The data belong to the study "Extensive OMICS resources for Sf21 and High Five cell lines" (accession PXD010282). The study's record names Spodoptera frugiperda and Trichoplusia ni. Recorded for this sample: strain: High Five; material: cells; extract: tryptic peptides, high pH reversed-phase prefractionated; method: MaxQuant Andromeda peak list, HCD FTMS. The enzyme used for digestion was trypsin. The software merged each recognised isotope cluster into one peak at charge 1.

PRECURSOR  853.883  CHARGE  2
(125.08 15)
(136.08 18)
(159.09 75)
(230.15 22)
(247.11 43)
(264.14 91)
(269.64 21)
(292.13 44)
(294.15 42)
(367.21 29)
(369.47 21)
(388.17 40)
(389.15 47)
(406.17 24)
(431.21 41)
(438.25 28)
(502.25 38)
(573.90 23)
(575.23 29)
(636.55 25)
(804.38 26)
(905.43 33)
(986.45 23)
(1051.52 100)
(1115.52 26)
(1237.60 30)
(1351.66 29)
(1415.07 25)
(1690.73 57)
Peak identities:
136.08 immonium Y
159.09 immonium W
230.15 y2-CH4SO+
264.14 a2+
292.13 b2+
294.15 y2+
367.21 y3-CH4SO+
388.17 b3-H2O+
389.15 b3-NH3+
406.17 b3+
431.21 y3+
438.25 y4-CH4SO+
502.25 y4+
575.23 b4-NH3+
1051.52 y9-CH4SO+
1115.52 y9+
1237.60 y10-CH4SO+
ID: QYNWEQDQIAHM[Oxidation]K (very strong)
PTMs: oxidation on M12 | Elemental formula: C74H107N21O24S | Calculated mass: 1705.7519 Da | Matched intensity: 68% | Bond coverage: 6 of 12 | Observed mass: 1705.751 Da | Order taken from the database: Q1-Y2, E5-I9, M12-K13